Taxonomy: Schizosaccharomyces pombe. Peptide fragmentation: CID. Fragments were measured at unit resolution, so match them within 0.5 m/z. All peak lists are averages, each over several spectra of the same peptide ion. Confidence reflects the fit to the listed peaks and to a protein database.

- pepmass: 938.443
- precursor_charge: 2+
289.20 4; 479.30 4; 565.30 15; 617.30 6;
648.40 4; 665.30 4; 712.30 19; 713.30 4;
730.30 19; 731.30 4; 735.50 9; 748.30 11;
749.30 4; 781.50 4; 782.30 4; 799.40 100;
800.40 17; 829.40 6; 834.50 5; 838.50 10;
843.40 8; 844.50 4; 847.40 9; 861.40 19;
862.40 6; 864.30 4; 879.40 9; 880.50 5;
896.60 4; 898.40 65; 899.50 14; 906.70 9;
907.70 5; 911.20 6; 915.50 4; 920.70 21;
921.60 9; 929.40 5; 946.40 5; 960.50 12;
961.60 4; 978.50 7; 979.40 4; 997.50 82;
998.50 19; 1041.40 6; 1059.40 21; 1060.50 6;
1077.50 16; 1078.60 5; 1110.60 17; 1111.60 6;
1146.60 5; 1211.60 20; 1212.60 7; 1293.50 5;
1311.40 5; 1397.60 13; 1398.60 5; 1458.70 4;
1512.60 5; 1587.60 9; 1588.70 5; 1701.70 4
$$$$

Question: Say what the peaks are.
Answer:
mz,ion
289.20,y2+
479.30,b4+
565.30,y4+
665.30,b6+
712.30,y5+
713.30,y5+ iso1
748.30,b7-H2O+
799.40,y6+
800.40,y6+ iso1
829.40,y14-H2O++
838.50,y14++
861.40,b8-H2O+
879.40,b8+
880.50,b8+ iso1
898.40,y7+
899.50,y7+ iso1
929.40,prec-H2O++
960.50,b9-H2O+
961.60,b9-H2O+ iso1
978.50,b9+
997.50,y8+
998.50,y8+ iso1
1059.40,b10-H2O+
1060.50,b10-H2O+ iso1
1077.50,b10+
1078.60,b10+ iso1
1110.60,y9+
1111.60,y9+ iso1
1146.60,b11-H2O+
1211.60,y10+
1212.60,y10+ iso1
1293.50,b12-H2O+
1397.60,y12+
1398.60,y12+ iso1
1458.70,b13+
1512.60,y13+
1587.60,b14+
1588.70,b14+ iso1
1701.70,b15+

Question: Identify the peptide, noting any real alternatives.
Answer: LSYDGETIVVSM(ox)FENR, secure

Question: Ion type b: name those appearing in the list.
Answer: b4, b6, b8, b9, b10, b13, b14 and b15.